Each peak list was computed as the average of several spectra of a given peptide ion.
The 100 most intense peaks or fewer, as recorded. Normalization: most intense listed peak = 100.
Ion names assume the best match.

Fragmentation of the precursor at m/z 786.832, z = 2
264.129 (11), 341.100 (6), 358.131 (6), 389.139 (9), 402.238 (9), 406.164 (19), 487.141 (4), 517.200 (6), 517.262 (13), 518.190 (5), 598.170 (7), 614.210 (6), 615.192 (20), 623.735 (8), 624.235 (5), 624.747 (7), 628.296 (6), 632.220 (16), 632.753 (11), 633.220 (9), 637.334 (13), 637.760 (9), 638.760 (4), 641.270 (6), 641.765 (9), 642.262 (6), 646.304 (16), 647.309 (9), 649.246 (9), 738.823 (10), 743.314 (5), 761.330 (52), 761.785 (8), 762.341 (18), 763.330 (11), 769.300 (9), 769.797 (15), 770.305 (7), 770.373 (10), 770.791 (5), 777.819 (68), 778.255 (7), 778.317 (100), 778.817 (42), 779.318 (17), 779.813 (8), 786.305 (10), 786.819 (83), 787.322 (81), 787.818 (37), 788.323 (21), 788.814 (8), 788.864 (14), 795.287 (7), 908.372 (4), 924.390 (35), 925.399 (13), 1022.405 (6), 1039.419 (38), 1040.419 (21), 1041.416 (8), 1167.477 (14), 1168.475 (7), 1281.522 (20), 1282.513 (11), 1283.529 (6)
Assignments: 778.317 precursor-17(2+), 786.819 precursor(2+), 787.322 precursor(2+) isotope, 777.819 precursor-18(2+), 761.330 y6, 778.817 precursor-17(2+) isotope, 1039.419 y8, 787.818 precursor(2+) 2nd isotope, 924.390 y7, 788.323 precursor(2+) 3rd isotope, 1040.419 y8 isotope, 1281.522 y10, 406.164 b3, 762.341 y6 isotope, 779.318 precursor-17(2+) 2nd isotope, 632.220 b5-17, 646.304 y5, 1167.477 y9, 517.262 y4, 925.399 y7 isotope, 1282.513 y10 isotope, 632.753 y10-17(2+), 264.129 a2, 389.139 b3-17, 633.220 b5-17 isotope, 649.246 b5, 647.309 y5 isotope, 402.238 y3, 779.813 precursor-17(2+) 3rd isotope, 1041.416 y8 2nd isotope, 1168.475 y9 isotope, 795.287 b6-17, 358.131 internal NQD, 641.270 y10(2+), 1283.529 y10 2nd isotope, 1022.405 y8-17, 517.200 b4-17, 628.296 y5-18, 743.314 y6-18
Peptide candidates:
1. QYNQDYDEDNIR, near certain, 99%
Chemical formula: C65H93N19O27

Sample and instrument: Sample organism: Zea mays. The experiment used CID for fragmentation.